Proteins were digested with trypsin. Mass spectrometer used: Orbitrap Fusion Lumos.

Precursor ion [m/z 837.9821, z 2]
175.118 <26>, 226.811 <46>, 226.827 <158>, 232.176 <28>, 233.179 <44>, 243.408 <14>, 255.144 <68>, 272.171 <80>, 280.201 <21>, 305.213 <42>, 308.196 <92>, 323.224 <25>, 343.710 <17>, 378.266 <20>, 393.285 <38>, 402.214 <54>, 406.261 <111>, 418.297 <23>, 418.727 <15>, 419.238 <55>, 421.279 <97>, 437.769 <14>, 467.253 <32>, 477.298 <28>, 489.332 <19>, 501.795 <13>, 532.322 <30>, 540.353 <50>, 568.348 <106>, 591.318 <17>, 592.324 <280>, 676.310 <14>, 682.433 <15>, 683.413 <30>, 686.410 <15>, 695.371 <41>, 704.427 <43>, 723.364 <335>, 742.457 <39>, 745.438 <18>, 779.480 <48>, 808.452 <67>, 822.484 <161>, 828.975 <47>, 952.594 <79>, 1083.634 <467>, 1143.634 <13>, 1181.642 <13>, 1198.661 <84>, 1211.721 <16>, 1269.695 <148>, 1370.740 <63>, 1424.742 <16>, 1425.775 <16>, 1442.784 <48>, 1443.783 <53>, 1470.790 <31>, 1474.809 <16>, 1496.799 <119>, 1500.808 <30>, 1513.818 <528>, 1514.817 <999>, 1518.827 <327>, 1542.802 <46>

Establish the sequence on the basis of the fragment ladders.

The neutral mass calculated from the precursor m/z 837.9821 and charge 2+ is 1673.950 Da.

The y-ion series, read from the C-terminus, with a start of 19.018 (water plus a proton):
y1 175.118: +156.100 = R
y2 272.171: +97.053 = P
y3 419.238: +147.067 = F
y4 532.322: +113.084 = L/I
y6 742.457: +210.135 = a gap, perhaps L/I + P
y8 952.594: +210.137 = a gap, perhaps L/I + P
y9 1083.634: +131.040 = M
y10 1198.661: +115.027 = D
y11 1269.695: +71.034 = A
Final y -> MH+: 405.26 = T with the terminal +304.21

Series: b; read from: N-terminus; start: a proton (1.007):
b1 406.261: +405.254 = T with the terminal +304.21
b2 477.298: +71.037 = A
b3 592.324: +115.026 = D
b4 723.364: +131.040 = M
b ion 1143.634: +420.270 = a stretch that the mass alone does not identify

Partial sequence: (+304.21)-TADM{210.137}{210.135}LFPR. Read L as L or I.

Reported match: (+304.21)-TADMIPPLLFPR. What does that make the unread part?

The gap of 210.137 is IP, calculated 210.137.
The gap of 210.135 is PL, calculated 210.137.
Its calculated mass is 1673.950 Da, and the precursor gives 1673.950.

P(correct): 0.99
Marked peaks: 175.118 -> y_1, 255.144 -> y_2-NH3, 272.171 -> y_2, 305.213 -> cleaved tag, 308.196 -> int. IPP, 378.266 -> a_1, 402.214 -> y_3-NH3, 406.261 -> b_1, 419.238 -> y_3, 421.279 -> int. IPPL, 477.298 -> b_2, 532.322 -> y_4, 568.348 -> int. PPLLF, 591.318 -> y_10-NH3²⁺, 592.324 -> b_3, 695.371 -> a_4, 723.364 -> b_4, 742.457 -> y_6, 822.484 -> y_7-NH3, 828.975 -> precursor-H2O²⁺, 952.594 -> y_8, 1083.634 -> y_9, 1143.634 -> b_8, 1181.642 -> y_10-NH3, 1198.661 -> y_10, 1269.695 -> y_11